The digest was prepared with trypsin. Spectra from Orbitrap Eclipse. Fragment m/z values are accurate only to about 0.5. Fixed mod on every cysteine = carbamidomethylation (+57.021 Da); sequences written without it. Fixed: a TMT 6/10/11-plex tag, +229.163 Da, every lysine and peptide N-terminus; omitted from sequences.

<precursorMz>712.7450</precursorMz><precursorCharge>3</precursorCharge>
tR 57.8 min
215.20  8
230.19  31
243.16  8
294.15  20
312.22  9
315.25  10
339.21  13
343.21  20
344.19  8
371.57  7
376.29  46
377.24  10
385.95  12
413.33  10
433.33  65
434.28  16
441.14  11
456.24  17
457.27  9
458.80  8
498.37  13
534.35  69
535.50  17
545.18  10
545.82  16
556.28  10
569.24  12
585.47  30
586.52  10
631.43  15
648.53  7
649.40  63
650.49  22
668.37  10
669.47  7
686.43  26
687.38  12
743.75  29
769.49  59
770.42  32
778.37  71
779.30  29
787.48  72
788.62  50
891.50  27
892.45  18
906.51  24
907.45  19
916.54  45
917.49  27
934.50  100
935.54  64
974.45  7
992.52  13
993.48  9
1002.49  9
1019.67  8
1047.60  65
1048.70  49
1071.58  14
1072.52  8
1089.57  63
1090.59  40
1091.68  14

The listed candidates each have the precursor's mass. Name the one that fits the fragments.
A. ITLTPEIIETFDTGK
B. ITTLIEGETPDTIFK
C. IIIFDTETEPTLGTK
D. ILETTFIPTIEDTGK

Answer D: ILETTFIPTIEDTGK. Count the b and y ions that match: 5 for A, 3 for B, 6 for C and 16 for D.

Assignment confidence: confident
Fragment ions: 315.25 a1, 343.21 b1, 376.29 y1, 377.24 y1 13C, 433.33 y2, 434.28 y2 13C, 456.24 b2, 534.35 y3, 535.50 y3 13C, 545.18 y8²⁺, 585.47 b3, 586.52 b3 13C, 649.40 y4, 650.49 y4 13C, 668.37 b4-H2O, 686.43 b4, 687.38 b4 13C, 769.49 b5-H2O, 770.42 b5-H2O 13C, 778.37 y5, 779.30 y5 13C, 787.48 b5, 891.50 y6, 892.45 y6 13C, 906.51 a6, 916.54 b6-H2O, 917.49 b6-H2O 13C, 934.50 b6, 935.54 b6 13C, 974.45 y7-H2O, 992.52 y7, 993.48 y7 13C, 1047.60 b7, 1048.70 b7 13C, 1071.58 y8-H2O, 1072.52 y8-H2O 13C, 1089.57 y8, 1090.59 y8 13C